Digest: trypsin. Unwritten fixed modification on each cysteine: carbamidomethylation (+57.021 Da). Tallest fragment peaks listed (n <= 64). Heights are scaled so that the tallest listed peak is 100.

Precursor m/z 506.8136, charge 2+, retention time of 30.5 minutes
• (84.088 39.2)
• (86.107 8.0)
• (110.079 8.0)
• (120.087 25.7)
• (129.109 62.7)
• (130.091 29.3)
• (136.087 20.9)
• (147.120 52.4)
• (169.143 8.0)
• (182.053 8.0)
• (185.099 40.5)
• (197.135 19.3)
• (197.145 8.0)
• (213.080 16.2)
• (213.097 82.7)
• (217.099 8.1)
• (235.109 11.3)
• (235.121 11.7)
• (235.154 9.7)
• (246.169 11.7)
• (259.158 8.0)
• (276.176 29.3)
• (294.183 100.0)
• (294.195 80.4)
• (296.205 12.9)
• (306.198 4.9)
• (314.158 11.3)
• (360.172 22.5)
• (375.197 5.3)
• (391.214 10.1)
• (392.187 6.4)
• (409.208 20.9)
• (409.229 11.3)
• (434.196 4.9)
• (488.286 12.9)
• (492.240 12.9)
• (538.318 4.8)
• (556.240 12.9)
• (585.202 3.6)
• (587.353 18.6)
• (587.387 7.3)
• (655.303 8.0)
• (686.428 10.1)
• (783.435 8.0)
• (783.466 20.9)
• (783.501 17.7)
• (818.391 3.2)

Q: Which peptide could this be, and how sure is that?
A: TKPVVIEAR, very strong, 99%

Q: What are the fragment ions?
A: 375.197 -> y3, 488.286 -> y4, 587.353 -> y5, 294.183 -> y5^2, 686.428 -> y6, 783.466 -> y7

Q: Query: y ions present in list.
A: y3, y4, y5, y6 and y7.

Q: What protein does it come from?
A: Putative inner membrane protein (BCM300_00189, A0A238GTH9, Helicobacter pylori), residues 267 to 275 (not unique: other genes encoding it, 21).

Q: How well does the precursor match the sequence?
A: The calculated value is m/z 506.8111, and the resulting error is +4.9 ppm.

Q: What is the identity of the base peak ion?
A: m/z 294.183 is assigned as y5^2, that is, the last 5 residues (VIEAR), charge 2+.